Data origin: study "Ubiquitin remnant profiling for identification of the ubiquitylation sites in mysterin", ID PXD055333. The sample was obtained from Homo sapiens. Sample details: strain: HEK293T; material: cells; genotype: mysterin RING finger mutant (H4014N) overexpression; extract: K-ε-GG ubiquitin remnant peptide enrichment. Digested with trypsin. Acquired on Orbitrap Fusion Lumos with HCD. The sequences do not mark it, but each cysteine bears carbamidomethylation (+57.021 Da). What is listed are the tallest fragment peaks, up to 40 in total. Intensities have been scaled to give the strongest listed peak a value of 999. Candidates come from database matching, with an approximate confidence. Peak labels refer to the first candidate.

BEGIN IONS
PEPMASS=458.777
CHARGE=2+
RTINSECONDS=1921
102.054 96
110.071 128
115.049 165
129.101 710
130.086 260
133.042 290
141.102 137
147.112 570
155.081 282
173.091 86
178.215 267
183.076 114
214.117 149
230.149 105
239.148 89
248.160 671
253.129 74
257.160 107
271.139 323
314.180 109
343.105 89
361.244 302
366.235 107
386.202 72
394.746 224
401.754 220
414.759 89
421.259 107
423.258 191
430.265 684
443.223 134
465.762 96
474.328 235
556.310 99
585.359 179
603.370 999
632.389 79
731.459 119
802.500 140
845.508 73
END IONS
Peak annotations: 147.112 (y1 +K), 248.160 (y2 +T), 361.244 (y3 +L), 474.328 (y4 +I), 603.370 (y5 +E), 845.508 (y6 +K[+114.0429]), 423.258 (y6++), 314.180 (b2 +AK[+114.0429]), 443.223 (b3 +E), 556.310 (b4 +I), 129.101 (y1-H2O), 130.086 (y1-NH3), 230.149 (y2-H2O), 585.359 (y5-H2O), 102.054 (immonium E)
Rank 1: AK[+114.0429]EILTK (99%)
PTMs: a diglycine remnant of ubiquitin on K2 | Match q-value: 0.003 | Neutral mass: 915.539 Da